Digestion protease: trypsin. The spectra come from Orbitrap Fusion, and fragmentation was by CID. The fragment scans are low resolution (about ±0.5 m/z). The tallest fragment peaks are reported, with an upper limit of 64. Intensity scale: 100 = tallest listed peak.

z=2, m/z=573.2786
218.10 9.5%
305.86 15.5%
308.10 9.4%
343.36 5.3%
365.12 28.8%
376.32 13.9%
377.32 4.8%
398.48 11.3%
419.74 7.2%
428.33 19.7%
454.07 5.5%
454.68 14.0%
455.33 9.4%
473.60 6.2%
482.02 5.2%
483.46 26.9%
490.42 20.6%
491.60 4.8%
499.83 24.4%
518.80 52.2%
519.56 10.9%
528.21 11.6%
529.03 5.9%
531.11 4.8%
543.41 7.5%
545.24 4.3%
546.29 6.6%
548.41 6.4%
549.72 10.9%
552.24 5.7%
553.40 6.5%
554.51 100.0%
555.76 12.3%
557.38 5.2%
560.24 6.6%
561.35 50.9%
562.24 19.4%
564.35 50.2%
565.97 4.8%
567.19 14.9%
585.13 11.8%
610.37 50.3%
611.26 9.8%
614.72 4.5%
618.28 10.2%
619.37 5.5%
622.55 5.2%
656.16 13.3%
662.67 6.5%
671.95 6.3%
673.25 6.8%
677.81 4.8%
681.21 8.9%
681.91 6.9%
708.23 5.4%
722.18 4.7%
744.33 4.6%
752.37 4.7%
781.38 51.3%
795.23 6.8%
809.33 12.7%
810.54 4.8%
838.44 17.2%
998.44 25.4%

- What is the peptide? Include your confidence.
  [TMT6plex]-LFAGYGC[Carbamidomethyl]E
Confidence: 99%

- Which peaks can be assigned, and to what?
  308.10 [y2+], 343.36 [b1+], 365.12 [y3+], 490.42 [b2+], 491.60 [b2+ iso1], 528.21 [y4+], 543.41 [b3-H2O+], 561.35 [b3+], 562.24 [b3+ iso1], 564.35 [prec-H2O++], 567.19 [y5-H2O+], 585.13 [y5+], 618.28 [b4+], 619.37 [b4+ iso1], 656.16 [y6+], 781.38 [b5+], 838.44 [b6+], 998.44 [b7+]

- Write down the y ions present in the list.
  y2, y3, y4, y5 and y6.

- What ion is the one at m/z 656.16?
  For m/z 656.16, the assignment is y6+: the last 6 residues (AGYGCE), charge 1+.

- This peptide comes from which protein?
  NADH-dependent butanol dehydrogenase A (PAPYR_276, A0ABQ8UVA6), residues 358 to 365.